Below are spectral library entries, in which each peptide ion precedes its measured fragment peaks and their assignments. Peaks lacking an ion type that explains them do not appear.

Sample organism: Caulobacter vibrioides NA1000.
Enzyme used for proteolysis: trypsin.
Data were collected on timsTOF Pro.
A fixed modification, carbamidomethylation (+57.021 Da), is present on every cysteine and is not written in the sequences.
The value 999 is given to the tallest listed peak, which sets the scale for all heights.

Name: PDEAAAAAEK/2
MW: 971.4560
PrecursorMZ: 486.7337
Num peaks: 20
272.1226 33 internal EAA
276.1526 143 y2
316.1130 164 internal DEA
342.1276 246 b3
347.1928 170 y3
385.1687 51 a4
395.1586 66 b4-H2O
413.1643 129 b4
418.2260 156 y4
456.2050 53 a5
477.7227 54 p-H2O++
484.1984 37 b5
489.2648 223 y5
555.2399 226 b6
560.3039 295 y6
608.2579 33 b7-H2O
626.2841 54 b7
631.3384 443 y7
760.3860 299 y8
972.4606 999 p
ID confidence: 99%